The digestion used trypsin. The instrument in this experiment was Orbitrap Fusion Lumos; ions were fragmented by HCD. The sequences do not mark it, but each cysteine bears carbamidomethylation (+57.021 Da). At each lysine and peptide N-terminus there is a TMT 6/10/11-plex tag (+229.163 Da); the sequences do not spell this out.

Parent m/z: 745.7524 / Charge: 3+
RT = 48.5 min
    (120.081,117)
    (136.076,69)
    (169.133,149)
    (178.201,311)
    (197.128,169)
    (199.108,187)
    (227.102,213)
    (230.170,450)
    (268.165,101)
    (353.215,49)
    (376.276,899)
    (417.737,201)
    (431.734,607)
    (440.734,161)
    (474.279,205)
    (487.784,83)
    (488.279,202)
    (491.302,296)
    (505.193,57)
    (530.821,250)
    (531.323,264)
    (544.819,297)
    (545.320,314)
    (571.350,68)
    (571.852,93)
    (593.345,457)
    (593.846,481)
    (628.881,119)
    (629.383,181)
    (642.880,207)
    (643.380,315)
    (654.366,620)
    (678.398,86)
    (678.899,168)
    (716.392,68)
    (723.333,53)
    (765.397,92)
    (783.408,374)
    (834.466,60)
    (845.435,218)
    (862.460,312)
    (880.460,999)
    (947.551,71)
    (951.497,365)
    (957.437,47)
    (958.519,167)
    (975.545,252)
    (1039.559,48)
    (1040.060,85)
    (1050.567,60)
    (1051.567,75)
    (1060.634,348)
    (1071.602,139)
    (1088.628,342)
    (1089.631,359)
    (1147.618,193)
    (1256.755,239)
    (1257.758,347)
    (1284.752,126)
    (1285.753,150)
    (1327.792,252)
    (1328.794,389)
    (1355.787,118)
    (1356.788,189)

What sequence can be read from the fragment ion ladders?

The neutral mass is 2234.235 Da for the 3+ precursor at m/z 745.7524.

y series (read from the C-terminus; start 19.018, water plus a proton):
y1 376.276: +357.258 = K(+229.16)
y2 491.302: +115.026 = D
y3 654.366: +163.064 = Y
y4 783.408: +129.042 = E
y5 880.460: +97.052 = P
y6 951.497: +71.037 = A
y7 1050.567: +99.070 = V
y8 1147.618: +97.051 = P
Last y ion to whole peptide (MH+): 1087.62 = a gap, not read here

Reading from the N-terminal end, the b series starts at a proton (1.007):
b? 862.460: +861.453 = a gap, not read here
b? 975.545: +113.085 = L/I
b? 1088.628: +113.083 = L/I
b? 1284.752: +196.124 = maybe P + V; order not shown
b? 1355.787: +71.035 = A

From these steps alone: [861.453]LLPVAPEYDK. Read L as L or I.

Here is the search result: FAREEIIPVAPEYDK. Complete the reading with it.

861.453 Da is [TMT6plex]-FAREE, whose residues add up to 861.455.
Peptide mass: 2234.235 Da (calculated).

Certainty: 99%
Fragment annotation: 120.081 = F immonium | 136.076 = Y immonium | 169.133 = internal PV-CO | 197.128 = internal PV | 199.108 = internal PE-CO | 227.102 = internal PE | 230.170 = cleaved tag | 268.165 = internal PVA | 376.276 = y1+ | 431.734 = b5++ | 440.734 = y5++ | 474.279 = y2-NH3+ | 488.279 = b6++ | 491.302 = y2+ | 505.193 = internal PEYD | 544.819 = b7++ | 545.320 = b7++ 13C | 593.345 = b8++ | 593.846 = b8++ 13C | 642.880 = b9++ | 643.380 = b9++ 13C | 654.366 = y3+ | 678.398 = b10++ | 716.392 = b4-NH3+ | 765.397 = y4-H2O+ | 783.408 = y4+ | 834.466 = a5+ | 845.435 = b5-NH3+ | 862.460 = b5+ | 880.460 = y5+ | 947.551 = a6+ | 951.497 = y6+ | 958.519 = b6-NH3+ | 975.545 = b6+ | 1050.567 = y7+ | 1051.567 = y7+ 13C | 1060.634 = a7+ | 1071.602 = b7-NH3+ | 1088.628 = b7+ | 1089.631 = b7+ 13C | 1147.618 = y8+ | 1256.755 = a9+ | 1257.758 = a9+ 13C | 1284.752 = b9+ | 1285.753 = b9+ 13C | 1327.792 = a10+ | 1328.794 = a10+ 13C | 1355.787 = b10+ | 1356.788 = b10+ 13C